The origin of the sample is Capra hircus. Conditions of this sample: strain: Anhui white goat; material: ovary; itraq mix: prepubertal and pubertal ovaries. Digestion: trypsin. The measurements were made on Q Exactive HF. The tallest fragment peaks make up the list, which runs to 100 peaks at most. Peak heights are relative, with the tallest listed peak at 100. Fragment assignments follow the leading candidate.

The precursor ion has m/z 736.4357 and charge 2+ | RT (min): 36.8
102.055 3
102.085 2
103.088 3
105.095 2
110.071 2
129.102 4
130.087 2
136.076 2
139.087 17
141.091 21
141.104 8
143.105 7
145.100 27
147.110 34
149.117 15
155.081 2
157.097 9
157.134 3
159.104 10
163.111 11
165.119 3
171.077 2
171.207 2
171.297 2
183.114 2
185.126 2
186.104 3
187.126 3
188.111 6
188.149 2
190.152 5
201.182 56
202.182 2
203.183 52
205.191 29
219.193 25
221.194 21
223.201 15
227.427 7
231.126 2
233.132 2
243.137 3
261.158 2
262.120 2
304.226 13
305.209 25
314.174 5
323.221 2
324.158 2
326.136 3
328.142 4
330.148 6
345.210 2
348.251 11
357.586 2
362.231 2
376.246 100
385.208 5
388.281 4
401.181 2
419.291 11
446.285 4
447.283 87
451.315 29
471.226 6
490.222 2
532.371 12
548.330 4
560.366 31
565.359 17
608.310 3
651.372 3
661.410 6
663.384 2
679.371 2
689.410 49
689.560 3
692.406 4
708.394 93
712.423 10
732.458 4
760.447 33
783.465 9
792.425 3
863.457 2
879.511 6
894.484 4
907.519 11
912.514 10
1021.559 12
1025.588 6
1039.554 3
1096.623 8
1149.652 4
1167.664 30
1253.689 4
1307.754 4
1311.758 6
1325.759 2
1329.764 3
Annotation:
| m/z | ion |
|---|---|
| 451.32 | y1 |
| 565.36 | y2 |
| 712.42 | y3 |
| 783.47 | y4 |
| 912.51 | y5 |
| 1025.59 | y6 |
| 1096.62 | y7 |
| 376.25 | b1 |
| 447.28 | b2 |
| 560.37 | b3 |
| 689.41 | b4 |
| 760.45 | b5 |
| 907.52 | b6 |
| 1021.56 | b7 |
| 548.33 | y2-NH3 |
| 894.48 | y5-H2O |
| 348.25 | a1 |
| 419.29 | a2 |
| 532.37 | a3 |
| 385.21 | int AIEA |
| 102.06 | imm(E) |
| 305.21 | whole tag |
Candidates, best first:
1. [iTRAQ8plex]-AAIEAFNK[iTRAQ8plex]	0.99
Modifications: an iTRAQ 8-plex tag on the N-terminus and an iTRAQ 8-plex tag on K8; Molecular formula: C53[13C]14H110N16[15N]2O18; Error: -5.9 ppm; Share of listed intensity explained: 42%; Bonds covered: 7 of 7; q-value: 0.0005